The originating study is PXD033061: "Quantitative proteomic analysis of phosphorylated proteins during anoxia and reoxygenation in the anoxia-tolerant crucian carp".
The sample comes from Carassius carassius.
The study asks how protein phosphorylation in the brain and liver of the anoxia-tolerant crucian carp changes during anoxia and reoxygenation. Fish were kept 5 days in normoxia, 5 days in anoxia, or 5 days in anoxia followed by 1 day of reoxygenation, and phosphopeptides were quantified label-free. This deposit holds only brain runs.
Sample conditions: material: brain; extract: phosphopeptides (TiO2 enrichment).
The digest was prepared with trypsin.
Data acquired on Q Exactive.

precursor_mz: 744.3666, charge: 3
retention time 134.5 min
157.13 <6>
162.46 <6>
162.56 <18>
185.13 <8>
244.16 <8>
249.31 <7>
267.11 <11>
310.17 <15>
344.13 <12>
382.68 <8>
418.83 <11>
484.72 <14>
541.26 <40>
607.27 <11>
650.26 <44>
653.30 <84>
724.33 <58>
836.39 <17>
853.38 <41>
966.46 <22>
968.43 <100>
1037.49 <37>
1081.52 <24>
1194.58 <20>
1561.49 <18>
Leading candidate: EHVTESVADLLALEAPMDYK
Posterior probability: 0.90
Other possibilities: none
Intensity explained: 69%
Bond coverage: 8 of 19
Measured neutral mass: 2230.078 Da
Cleavage: one end was not made by the enzyme
Residues whose order the peaks leave open: E1-H2, V3-D9, L13-E14, P16-D18, Y19-K20
What each peak is:
157.13 <6> = int. LA-CO
162.46 <6> = ?
162.56 <18> = ?
185.13 <8> = int. LA
244.16 <8> = ?
249.31 <7> = ?
267.11 <11> = b2
310.17 <15> = y2
344.13 <12> = int. PMD
382.68 <8> = b7-H2O^2
418.83 <11> = ?
484.72 <14> = b9^2
541.26 <40> = b10^2
607.27 <11> = ?
650.26 <44> = ?
653.30 <84> = y5
724.33 <58> = y6
836.39 <17> = ?
853.38 <41> = ?
966.46 <22> = y8
968.43 <100> = b9
1037.49 <37> = y9
1081.52 <24> = b10
1194.58 <20> = ?
1561.49 <18> = ?